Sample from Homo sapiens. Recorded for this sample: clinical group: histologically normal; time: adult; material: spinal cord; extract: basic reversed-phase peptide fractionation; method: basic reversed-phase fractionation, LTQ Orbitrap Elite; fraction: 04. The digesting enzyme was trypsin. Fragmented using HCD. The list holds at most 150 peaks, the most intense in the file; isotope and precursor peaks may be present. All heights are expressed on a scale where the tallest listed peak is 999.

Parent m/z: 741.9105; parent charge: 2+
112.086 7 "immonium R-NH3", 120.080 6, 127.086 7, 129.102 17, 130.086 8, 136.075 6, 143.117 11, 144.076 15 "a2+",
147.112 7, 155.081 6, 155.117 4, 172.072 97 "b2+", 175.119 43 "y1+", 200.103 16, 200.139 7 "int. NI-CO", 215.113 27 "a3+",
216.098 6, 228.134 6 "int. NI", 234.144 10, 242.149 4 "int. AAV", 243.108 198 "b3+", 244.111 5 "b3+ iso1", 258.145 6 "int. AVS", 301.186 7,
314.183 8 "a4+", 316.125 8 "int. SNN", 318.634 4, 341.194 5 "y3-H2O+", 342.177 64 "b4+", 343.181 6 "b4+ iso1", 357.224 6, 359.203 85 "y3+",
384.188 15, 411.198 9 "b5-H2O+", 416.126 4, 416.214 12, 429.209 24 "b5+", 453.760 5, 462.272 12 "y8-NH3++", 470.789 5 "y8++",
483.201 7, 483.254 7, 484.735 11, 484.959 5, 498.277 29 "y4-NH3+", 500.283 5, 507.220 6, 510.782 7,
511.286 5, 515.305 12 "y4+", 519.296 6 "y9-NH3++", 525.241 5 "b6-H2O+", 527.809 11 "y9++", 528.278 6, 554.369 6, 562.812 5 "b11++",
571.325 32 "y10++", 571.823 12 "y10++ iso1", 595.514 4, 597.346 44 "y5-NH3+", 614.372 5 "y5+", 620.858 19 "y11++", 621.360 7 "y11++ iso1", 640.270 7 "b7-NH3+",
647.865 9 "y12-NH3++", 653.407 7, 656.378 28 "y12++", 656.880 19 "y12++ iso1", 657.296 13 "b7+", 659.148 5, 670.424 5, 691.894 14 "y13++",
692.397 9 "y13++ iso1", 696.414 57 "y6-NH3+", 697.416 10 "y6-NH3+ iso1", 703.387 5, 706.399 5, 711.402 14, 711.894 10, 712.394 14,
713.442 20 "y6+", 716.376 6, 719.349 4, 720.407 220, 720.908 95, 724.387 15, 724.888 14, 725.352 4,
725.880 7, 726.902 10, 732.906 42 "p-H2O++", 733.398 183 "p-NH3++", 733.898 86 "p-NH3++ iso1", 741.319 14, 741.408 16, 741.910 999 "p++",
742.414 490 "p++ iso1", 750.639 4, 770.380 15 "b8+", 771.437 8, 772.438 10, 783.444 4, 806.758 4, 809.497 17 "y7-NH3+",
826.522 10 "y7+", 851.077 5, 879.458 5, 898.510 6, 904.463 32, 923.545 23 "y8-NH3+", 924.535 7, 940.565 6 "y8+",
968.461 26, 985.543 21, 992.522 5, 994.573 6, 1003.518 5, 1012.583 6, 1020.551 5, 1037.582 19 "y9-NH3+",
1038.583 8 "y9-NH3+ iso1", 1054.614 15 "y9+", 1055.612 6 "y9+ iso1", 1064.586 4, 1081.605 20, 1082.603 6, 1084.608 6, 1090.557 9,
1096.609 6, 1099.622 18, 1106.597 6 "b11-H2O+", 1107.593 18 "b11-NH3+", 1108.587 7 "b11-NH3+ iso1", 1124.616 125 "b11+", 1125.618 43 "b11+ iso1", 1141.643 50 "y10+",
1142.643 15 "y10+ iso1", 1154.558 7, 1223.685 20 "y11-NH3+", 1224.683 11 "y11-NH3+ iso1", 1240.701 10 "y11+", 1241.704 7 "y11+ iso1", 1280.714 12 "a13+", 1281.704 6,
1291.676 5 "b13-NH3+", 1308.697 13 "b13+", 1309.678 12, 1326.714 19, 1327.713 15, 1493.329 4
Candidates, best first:
* (carb)-GAAVSNNIVVRPSR: 0.99
Molecular formula: C61H107N23O20
Precursor mass error: +0.1 ppm
Matched intensity: 77%
Species: Homo sapiens
Order taken from the database: P12-S13